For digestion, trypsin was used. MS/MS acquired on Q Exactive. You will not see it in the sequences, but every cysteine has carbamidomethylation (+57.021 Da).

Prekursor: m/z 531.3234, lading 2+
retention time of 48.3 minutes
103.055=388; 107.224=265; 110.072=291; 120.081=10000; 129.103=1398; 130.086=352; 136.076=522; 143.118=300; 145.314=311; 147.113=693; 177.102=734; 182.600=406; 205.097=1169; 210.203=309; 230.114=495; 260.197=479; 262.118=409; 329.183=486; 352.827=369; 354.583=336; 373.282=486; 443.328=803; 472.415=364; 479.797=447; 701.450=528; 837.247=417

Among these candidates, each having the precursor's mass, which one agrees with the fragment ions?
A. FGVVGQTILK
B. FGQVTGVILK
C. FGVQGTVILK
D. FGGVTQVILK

D; FGGVTQVILK.

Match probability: 99%
Ions assigned:
- F immonium, 120.081
- y1-H2O, 129.103
- y1-NH3, 130.086
- y1, 147.113
- a2, 177.102
- b2, 205.097
- internal TQ, 230.114
- y2, 260.197
- b3, 262.118
- internal VTQ, 329.183
- y3, 373.282
- y6, 701.450